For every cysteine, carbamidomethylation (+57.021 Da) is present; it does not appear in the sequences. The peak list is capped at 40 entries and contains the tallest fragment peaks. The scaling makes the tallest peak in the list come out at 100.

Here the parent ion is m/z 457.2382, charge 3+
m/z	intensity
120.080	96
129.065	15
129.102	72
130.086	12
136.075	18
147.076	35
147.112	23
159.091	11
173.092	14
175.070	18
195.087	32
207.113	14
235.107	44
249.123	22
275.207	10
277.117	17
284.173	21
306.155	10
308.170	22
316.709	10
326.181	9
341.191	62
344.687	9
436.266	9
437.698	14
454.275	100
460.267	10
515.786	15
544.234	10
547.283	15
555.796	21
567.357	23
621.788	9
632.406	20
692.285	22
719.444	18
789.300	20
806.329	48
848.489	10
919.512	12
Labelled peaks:
* 147.112 = y1 +K
* 275.207 = y2 +K
* 632.406 = y5 +PFL
* 316.709 = y5^2+
* 719.444 = y6 +S
* 848.489 = y7 +E
* 919.512 = y8 +A
* 460.267 = y8^2+
* 175.070 = b2 +SS
* 129.102 = y1-18
* 130.086 = y1-17
* 515.786 = y9-18^2+
* 147.076 = a2
* 120.080 = F immonium
Potential peptides:
1) SSFEAESPFLKK 99%
PTMs: none; Error: +0.2 ppm; Intensity explained: 37%; Protein: Protein PAT1 homolog 1 (patr-1, Q20374); Protein's organism: Caenorhabditis elegans; Observed mass: 1368.693 Da; Stretches of unproven order: F3-E4, P8-L10

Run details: The material is from Caenorhabditis elegans. The sample: material: embryos; treatment: heat stress (26 °C); extract: GFP-Trap immunoprecipitation. The digesting enzyme was trypsin. Measured on Orbitrap Exploris 480 (HCD).